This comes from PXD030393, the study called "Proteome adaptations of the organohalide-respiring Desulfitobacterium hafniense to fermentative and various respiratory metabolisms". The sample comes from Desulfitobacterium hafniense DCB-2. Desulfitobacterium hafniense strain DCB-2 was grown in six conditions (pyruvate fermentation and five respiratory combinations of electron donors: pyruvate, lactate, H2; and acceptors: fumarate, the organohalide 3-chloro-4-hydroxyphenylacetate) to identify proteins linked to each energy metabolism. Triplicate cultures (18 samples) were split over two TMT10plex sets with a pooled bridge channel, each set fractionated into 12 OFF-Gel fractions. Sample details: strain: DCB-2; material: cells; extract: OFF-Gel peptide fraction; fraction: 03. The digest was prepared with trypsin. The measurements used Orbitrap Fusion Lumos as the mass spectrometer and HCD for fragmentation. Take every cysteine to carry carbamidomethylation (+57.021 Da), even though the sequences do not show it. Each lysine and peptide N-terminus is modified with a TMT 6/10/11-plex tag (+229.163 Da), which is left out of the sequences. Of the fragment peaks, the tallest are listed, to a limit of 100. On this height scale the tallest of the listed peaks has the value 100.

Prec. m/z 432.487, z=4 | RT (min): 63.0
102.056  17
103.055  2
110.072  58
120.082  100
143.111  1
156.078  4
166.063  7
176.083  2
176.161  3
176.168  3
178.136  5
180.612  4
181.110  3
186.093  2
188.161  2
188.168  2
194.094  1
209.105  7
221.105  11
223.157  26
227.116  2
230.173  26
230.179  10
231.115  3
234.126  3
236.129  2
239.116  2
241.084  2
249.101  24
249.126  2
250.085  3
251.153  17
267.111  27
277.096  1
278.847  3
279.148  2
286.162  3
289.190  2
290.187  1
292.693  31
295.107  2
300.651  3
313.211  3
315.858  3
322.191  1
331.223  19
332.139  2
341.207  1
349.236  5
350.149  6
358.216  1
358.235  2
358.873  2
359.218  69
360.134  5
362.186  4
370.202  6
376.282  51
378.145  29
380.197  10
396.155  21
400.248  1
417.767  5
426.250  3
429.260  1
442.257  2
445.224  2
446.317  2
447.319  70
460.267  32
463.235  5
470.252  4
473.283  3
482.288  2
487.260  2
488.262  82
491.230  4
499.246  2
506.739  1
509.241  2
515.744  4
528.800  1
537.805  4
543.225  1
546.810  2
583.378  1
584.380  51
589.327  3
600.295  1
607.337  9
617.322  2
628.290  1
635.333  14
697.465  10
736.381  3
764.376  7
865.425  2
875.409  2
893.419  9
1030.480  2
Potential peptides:
1. EEFEEHIHAK (prob. 99%)
Chemical formula: C72[13C]8H121N17[15N]2O23; Monoisotopic mass: 1725.9092 Da; Explained intensity: 85%; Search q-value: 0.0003; From protein: NADH dehydrogenase (Quinone) (Dhaf_1397, B8FNS8); Position in protein: 520-529; Measured neutral mass: 1725.919 Da
Labelled peaks: 120.082 Imm-F, 488.262 b2, 447.319 y2, 359.218 b1, 110.072 Imm-H, 376.282 y1, 584.380 y3, 460.267 a2, 292.693 y3^2, 378.145 internal EEH-H2O, 267.111 internal EH, 230.173 tag ion, 223.157 internal HI-CO, 249.101 internal EH-H2O, 396.155 internal EEH, 331.223 a1, 102.056 Imm-E, 251.153 internal HI, 635.333 b3, 697.465 y4, 380.197 internal EHI, 893.419 b5, 607.337 a3, 764.376 b4, 209.105 internal HA, 417.767 y5^2, 349.236 y4^2, 470.252 b2-H2O, 537.805 y7-H2O^2, 362.186 internal EHI-H2O, 515.744 b6^2, 278.847 y5^3, 473.283 y6-H2O^2, 736.381 a4, 181.110 internal HA-CO, 617.322 b3-H2O, 865.425 a5, 509.241 internal EEHI, 875.409 b5-H2O, 546.810 y7^2, 482.288 y6^2, 239.116 internal EH-CO, 1030.480 b6, 543.225 internal FEEH, 506.739 b6-H2O^2, 322.191 internal IHA